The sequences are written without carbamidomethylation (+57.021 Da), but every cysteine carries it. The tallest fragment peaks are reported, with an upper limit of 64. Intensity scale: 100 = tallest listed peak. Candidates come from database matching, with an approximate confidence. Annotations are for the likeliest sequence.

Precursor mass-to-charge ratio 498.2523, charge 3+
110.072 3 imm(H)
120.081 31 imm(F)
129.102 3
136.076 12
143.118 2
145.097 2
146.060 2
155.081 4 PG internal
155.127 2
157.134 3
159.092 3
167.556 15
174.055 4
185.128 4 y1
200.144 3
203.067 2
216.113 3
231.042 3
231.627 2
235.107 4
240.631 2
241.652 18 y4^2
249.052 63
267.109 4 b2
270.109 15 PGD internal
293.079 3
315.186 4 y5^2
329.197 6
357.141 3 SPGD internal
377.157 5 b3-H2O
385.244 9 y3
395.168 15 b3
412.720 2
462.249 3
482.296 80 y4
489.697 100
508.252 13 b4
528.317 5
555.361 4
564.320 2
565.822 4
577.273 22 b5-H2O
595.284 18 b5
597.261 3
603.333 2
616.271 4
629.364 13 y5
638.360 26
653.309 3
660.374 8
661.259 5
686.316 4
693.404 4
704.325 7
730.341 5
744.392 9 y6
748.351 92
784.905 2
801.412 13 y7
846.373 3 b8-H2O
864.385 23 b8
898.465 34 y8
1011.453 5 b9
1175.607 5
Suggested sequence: EHQISPGDFPSLR[+10.0083] (prob. 99%)
Modified residues: a heavy SILAC label on R13
Calculated mass: 1491.7346 Da
Explained intensity: 45%
Precursor neutral mass: 1491.735 Da

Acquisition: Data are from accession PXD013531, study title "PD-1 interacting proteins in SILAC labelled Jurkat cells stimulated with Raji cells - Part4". Taxon: Homo sapiens. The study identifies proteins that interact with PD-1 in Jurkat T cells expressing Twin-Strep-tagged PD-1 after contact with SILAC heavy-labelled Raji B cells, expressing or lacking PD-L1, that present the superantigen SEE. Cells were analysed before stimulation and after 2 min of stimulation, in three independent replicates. Sample conditions: strain: Jurkat T cells with heavy-labelled Raji B cells; material: PD-1-OST affinity-purified complexes from cell lysate; extract: Strep-Tactin affinity purification. The digest was prepared with trypsin. Acquisition instrument: Orbitrap Fusion Lumos. Fragment peaks have been charge-reduced to 1+ wherever their charge could be determined.